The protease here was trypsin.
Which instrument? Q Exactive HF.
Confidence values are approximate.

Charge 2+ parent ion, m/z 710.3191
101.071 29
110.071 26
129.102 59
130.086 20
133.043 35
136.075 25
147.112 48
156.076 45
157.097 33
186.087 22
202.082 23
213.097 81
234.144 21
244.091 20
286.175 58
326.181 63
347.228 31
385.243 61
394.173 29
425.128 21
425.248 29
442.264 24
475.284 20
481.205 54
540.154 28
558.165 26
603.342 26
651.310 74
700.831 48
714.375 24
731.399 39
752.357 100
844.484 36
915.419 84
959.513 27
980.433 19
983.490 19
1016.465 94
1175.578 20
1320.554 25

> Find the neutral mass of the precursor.
1418.624 Da, which is the difference m/z − 1.00728 multiplied by 2.

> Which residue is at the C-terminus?
That is lysine (K).

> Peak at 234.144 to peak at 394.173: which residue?
The gap is 160.029, which matches cysteine (C) with carbamidomethylation, residue mass 160.031.

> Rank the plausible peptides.
1. VGSC(cam)TYTGLSC(cam)SK - 0.99

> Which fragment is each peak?
752.357 = y7, 1016.465 = y9, 915.419 = y8, 651.310 = y6, 129.102 = a2, 481.205 = y4, 147.112 = y1, 133.043 = imm C(cam), 157.097 = b2, 394.173 = y3, 1320.554 = y12, 136.075 = imm Y, 234.144 = y2, 130.086 = y1-NH3

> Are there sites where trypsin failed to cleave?
Count: 0.

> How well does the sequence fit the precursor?
The deviation from the calculated m/z of 710.3158 is +4.7 ppm.

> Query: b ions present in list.
b2.

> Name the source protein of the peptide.
Ganglioside GM2 activator-like (LOC116307943, A0A6P8J8N3, Actinia tenebrosa), residues 94 to 106.